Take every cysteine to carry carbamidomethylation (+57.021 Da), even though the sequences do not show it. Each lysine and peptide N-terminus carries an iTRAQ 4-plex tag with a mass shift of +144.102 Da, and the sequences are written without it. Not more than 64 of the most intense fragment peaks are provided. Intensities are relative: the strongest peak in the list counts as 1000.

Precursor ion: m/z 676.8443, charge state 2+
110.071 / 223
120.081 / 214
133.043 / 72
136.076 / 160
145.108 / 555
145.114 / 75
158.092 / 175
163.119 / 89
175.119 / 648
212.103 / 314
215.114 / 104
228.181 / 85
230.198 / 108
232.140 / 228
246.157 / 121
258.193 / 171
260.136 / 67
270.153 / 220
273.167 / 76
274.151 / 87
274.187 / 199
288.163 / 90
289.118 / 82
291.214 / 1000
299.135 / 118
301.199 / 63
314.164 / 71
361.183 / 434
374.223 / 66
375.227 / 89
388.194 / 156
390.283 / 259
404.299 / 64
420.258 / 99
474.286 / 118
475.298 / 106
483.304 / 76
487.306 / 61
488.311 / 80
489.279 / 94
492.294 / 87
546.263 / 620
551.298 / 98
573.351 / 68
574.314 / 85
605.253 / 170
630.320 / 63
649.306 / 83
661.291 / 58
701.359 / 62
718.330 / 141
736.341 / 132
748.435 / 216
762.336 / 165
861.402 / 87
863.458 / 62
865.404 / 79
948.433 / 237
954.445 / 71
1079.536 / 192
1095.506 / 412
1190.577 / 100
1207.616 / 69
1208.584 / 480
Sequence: ESEDYSPLIR (99%)
PTMs: only the fixed ones | Precursor error: -0.1 ppm | Explained intensity: 26% | Backbone bonds with an ion: 5 of 9 | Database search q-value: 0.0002 | Protein match: Ubiquitin-protein ligase E3A (Ube3a, O08759) | Observed mass: 1351.674 Da | Residues the ladder does not order: Y5-I9
Peak assignments: immonium Y at 136.076; intact tag at 145.108; y1-NH3 at 158.092; y1 at 175.119; a1 at 246.157; b1 at 274.151; b2 at 361.183; b4 at 605.253; y6 at 748.435; y7 at 863.458; y9 at 1079.536

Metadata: Organism: Mus musculus. The sample was digested using trypsin. For these measurements the instrument was Q Exactive.